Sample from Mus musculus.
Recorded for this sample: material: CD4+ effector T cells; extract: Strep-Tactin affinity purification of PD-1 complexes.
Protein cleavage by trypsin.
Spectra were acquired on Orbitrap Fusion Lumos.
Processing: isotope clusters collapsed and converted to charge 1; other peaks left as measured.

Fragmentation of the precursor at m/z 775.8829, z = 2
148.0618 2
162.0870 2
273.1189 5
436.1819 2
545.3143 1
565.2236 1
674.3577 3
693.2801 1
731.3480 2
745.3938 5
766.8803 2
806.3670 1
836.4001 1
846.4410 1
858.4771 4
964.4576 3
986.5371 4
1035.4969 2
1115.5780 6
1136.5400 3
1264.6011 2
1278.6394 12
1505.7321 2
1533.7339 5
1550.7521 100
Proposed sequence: (+57.02)-SQYEQLAEQNRK, moderate, 70%; or something else, very low, 30%
Measured neutral mass: 1549.751 Da
Peak identities: {"y4": 545.31, "y5": 674.36, "y6": 745.39, "y7": 858.48, "y8": 986.54, "y9": 1115.58, "y10": 1278.64, "b2": 273.12, "b3": 436.18, "b4": 565.22, "b5": 693.28, "b6": 806.37, "precursor-H2O++": 766.88, "precursor": 1550.75}